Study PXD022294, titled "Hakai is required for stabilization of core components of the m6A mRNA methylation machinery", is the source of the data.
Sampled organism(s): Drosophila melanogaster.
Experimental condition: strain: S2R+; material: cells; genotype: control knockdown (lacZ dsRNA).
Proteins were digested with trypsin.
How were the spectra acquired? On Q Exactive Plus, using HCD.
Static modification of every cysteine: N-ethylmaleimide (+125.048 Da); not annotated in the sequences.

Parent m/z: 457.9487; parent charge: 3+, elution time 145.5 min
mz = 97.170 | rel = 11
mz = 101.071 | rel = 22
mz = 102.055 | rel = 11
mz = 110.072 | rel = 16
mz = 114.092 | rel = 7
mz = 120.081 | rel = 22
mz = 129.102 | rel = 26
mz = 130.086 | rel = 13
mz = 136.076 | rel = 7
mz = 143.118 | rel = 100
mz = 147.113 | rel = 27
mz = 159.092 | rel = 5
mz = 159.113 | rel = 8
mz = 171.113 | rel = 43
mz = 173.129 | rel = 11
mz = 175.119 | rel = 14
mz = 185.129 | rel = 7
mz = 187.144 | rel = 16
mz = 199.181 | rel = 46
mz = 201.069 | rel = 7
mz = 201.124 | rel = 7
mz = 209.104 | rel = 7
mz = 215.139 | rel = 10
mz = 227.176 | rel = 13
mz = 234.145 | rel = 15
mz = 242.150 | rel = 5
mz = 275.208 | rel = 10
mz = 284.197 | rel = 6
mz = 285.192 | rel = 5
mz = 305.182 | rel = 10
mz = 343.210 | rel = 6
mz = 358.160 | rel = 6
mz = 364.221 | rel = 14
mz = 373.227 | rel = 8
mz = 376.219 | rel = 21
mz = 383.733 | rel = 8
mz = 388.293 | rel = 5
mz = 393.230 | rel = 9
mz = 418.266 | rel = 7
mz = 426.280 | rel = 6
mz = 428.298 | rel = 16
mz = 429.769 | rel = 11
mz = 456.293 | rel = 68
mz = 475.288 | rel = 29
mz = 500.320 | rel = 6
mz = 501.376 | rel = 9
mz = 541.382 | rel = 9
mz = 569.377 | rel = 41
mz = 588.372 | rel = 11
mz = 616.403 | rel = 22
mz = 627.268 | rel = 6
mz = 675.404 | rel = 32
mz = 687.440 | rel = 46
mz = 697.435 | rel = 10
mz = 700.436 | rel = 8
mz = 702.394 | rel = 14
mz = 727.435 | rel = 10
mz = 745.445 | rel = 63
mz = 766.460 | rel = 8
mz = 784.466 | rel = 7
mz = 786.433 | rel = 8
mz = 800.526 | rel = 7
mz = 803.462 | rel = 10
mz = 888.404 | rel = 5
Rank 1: RVSILQSLVAASK
Match probability: 99%
Competing matches: nothing close
Mods: none
Elemental formula: C60H110N18O18
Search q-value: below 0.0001
Taxon: Drosophila melanogaster
Precursor neutral mass: 1370.824 Da
Stretches of unproven order: R1-S3
Fragment matches: 101.071 imm(Q) | 120.081 b2-NH3++ | 129.102 y1-H2O | 130.086 y1-NH3 | 147.113 y1 | 234.145 y2 | 242.150 internal VAA | 284.197 internal LVA | 285.192 b5++ | 305.182 y3 | 343.210 b3 | 376.219 y4 | 383.733 b7-H2O++ | 393.230 y8-H2O++ | 428.298 a4 | 456.293 b4 | 475.288 y5 | 541.382 a5 | 569.377 b5 | 588.372 y6 | 675.404 y7 | 697.435 b6 | 766.460 b7-H2O | 784.466 b7 | 786.433 y8-NH3 | 803.462 y8